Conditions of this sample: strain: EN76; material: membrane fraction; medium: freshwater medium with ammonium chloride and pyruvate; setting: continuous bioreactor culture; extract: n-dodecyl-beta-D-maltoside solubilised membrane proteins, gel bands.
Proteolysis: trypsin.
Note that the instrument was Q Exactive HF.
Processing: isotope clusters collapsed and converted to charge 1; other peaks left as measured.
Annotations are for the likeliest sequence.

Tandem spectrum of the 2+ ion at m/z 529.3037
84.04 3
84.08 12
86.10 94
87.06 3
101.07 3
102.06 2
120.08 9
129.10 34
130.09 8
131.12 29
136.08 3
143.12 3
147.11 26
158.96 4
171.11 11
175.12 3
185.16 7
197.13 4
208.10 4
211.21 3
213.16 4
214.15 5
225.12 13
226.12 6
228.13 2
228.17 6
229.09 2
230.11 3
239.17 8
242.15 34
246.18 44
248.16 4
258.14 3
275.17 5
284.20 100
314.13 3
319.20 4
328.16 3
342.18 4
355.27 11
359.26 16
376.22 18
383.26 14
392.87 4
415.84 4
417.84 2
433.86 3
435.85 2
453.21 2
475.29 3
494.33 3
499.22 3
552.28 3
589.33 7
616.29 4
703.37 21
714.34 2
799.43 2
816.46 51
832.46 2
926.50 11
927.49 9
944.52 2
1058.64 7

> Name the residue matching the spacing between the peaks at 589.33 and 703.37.
The gap is 114.04, which matches asparagine (N), residue mass 114.04.

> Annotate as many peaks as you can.
y1 (147.11), y2 (275.17), y3 (376.22), y4 (475.29), y5 (589.33), y6 (703.37), y7 (816.46), y8 (944.52), b2 (242.15), y1-18 (129.10), y1-17 (130.09), y2-17 (258.14), y7-17 (799.43), y8-18 (926.50), y8-17 (927.49), b2-17 (225.12), a2 (214.15), internal IN (228.13), internal NN (229.09), internal TQ (230.11), internal NNV (328.16), internal INN (342.18), imm(Q-17) (84.04), imm(K-17) (84.08), imm(L/I) (86.10), imm(N) (87.06), imm(Q) (101.07)

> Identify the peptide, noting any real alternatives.
1) LQINNVTQK, very high, 99%

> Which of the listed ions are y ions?
y1, y2, y3, y4, y5, y6, y7 and y8.

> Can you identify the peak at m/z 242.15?
You are looking at b2 at m/z 242.15, which corresponds to the first 2 residues (LQ), charge 1+.

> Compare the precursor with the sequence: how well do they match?
From the calculated m/z, 529.3037, an error of +0.1 ppm follows.